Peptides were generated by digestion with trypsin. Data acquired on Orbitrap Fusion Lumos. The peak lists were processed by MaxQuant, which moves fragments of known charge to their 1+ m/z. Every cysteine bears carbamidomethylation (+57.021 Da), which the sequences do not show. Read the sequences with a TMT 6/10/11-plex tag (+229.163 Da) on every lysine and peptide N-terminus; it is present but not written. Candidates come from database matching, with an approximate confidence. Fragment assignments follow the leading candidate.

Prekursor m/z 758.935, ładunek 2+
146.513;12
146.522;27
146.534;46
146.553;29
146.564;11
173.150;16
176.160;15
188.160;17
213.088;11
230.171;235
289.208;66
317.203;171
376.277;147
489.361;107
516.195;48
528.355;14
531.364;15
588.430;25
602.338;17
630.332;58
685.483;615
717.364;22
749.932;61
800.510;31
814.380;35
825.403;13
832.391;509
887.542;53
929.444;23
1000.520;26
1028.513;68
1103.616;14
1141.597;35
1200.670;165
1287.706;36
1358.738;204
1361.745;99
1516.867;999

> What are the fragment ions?
y1 +K = 376.277 | y2 +L = 489.361 | y3 +V = 588.430 | y4 +P = 685.483 | y5 +D = 800.510 | y6 +S = 887.542 | y8 +SQ(deam) = 1103.616 | y9 +P = 1200.670 | b1 +S = 317.203 | b4 +PSQ(deam) = 630.332 | b5 +S = 717.364 | b6 +D = 832.391 | b7 +P = 929.444 | b8 +V = 1028.513 | b9 +L = 1141.597 | b6-H2O = 814.380 | a1 = 289.208 | a4 = 602.338 | a8 = 1000.520 | prec-H2O²⁺ = 749.932 | prec = 1516.867 | DP internal = 213.088 | PSQ(deam)SD internal = 516.195 | whole tag = 230.171

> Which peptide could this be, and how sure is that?
#1 SPSQ(deam)SDPVLK (0.98)

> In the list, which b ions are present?
b1, b4, b5, b6, b7, b8 and b9.

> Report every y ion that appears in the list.
y1, y2, y3, y4, y5, y6, y8 and y9.